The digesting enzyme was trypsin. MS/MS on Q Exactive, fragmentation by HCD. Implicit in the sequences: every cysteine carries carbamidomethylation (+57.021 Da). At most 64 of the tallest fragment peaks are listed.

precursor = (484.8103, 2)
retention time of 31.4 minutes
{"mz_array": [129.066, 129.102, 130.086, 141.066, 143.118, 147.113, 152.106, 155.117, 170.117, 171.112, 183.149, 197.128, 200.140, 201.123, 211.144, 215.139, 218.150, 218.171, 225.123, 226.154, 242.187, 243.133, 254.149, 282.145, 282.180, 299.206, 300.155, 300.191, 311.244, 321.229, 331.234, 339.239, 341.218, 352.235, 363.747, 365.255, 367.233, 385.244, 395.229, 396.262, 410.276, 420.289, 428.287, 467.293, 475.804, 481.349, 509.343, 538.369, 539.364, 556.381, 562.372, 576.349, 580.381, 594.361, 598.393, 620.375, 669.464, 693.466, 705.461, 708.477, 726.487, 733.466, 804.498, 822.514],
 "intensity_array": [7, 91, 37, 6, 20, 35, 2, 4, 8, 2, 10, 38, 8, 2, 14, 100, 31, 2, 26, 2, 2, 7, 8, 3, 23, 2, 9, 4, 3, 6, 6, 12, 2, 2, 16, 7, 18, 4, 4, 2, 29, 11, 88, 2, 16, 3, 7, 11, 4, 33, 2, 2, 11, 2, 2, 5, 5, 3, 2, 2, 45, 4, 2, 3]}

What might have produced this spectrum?
ELGIKPLAK
Confidence in the match: 0.99
Other candidates: nothing close

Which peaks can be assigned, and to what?
129.102 y1-H2O, 130.086 y1-NH3, 143.118 internal LG-CO, 147.113 y1, 171.112 internal LG, 183.149 internal PL-CO, 200.140 y2-H2O, 201.123 y2-NH3, 211.144 internal PL, 215.139 a2, 218.150 y2, 225.123 b2-H2O, 226.154 internal KP, 242.187 internal IK, 243.133 b2, 282.145 b3-H2O, 282.180 internal PLA, 299.206 internal GIK, 300.155 b3, 331.234 y3, 339.239 internal IKP, 363.747 y7^2, 367.233 b7-H2O^2, 395.229 b4-H2O, 396.262 internal GIKP, 410.276 y4-H2O, 420.289 y8^2, 428.287 y4, 475.804 prec-H2O^2, 556.381 y5, 620.375 b6-H2O, 669.464 y6, 726.487 y7, 733.466 b7-H2O, 804.498 b8-H2O, 822.514 b8

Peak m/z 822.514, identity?
The peak at m/z 822.514 belongs to b8, i.e. the first 8 residues (ELGIKPLA), charge 1+.

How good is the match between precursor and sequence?
By calculation the m/z is 484.8106, which means an error of -0.6 ppm.

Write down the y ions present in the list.
y1, y2, y3, y4, y5, y6, y7 and y8.